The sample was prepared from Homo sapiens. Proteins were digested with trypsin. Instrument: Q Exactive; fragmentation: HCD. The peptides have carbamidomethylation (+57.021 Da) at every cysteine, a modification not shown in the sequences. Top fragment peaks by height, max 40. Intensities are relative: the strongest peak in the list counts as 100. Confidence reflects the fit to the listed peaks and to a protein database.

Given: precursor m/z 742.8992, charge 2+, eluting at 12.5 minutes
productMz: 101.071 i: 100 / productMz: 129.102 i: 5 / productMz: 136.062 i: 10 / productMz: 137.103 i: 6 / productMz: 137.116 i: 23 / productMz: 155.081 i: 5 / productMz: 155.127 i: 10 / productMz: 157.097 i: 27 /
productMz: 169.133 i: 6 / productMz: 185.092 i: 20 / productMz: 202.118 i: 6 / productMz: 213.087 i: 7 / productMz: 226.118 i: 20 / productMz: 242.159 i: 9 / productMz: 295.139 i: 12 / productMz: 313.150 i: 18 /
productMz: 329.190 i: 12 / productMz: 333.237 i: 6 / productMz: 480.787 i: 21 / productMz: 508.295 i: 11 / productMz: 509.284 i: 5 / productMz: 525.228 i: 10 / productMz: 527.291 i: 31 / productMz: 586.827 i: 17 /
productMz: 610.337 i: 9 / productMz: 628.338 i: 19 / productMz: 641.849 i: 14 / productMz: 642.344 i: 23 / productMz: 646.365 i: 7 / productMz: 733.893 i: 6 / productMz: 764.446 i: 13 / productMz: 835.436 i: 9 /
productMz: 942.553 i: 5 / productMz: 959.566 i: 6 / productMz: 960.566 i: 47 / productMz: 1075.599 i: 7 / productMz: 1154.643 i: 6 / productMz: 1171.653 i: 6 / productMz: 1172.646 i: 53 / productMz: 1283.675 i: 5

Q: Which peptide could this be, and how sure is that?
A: SPQPDPVK[+8.0142]TPTSSK[+8.0142] (0.99)

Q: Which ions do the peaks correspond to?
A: 101.071 = imm(Q), 137.116 = y1-H2O, 155.127 = y1, 157.097 = a2, 185.092 = b2, 213.087 = PD internal, 226.118 = PQ internal, 242.159 = y2, 295.139 = b3-H2O, 313.150 = b3, 329.190 = y3, 333.237 = PVK[+8.0142] internal, 480.787 = y9^2, 509.284 = y5-H2O, 525.228 = b5, 527.291 = y5, 586.827 = y11^2, 628.338 = y6, 641.849 = y12-H2O^2, 642.344 = y12-NH3^2, 646.365 = PDPVK[+8.0142]T internal, 733.893 = parent-H2O^2, 764.446 = y7, 942.553 = y9-H2O, 960.566 = y9, 1075.599 = y10, 1154.643 = y11-H2O, 1172.646 = y11, 1283.675 = y12-NH3

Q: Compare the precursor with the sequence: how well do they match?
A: The calculated m/z comes out at 742.8999, for an error of -1.0 ppm.